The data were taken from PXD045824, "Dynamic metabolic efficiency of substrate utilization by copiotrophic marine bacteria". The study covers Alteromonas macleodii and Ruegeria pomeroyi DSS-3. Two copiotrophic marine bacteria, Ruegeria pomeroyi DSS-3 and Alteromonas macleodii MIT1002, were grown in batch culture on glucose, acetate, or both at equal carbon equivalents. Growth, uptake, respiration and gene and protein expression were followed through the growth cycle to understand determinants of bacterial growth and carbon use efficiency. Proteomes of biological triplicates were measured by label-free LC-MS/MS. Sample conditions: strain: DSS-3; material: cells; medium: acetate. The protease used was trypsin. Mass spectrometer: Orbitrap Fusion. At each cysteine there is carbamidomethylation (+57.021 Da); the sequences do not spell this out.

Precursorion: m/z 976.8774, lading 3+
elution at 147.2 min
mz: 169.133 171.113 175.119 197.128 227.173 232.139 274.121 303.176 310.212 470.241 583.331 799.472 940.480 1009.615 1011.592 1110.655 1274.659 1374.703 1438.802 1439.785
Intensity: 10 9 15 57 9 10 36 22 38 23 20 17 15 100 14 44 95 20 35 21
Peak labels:
y1: 175.119
y2: 232.139
y3: 303.176
y8: 799.472
y10: 1009.615
y11: 1110.655
y14: 1438.802
b2: 274.121
b4: 470.241
b5: 583.331
int(PV-28): 169.133
int(PV): 197.128
int(LI): 227.173
int(PVI): 310.212
Best hit: LCPVIPVLEVEQIEQATPLAQALIAGR
Reliability: 90%
Modified residues: only the fixed ones; Bonds covered: 10 of 26; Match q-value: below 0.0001; Protein match: 2-dehydro-3-deoxyphosphogluconate aldolase (eda-2, Q5LKQ1); Location: 18-44; Measured neutral mass: 2927.610 Da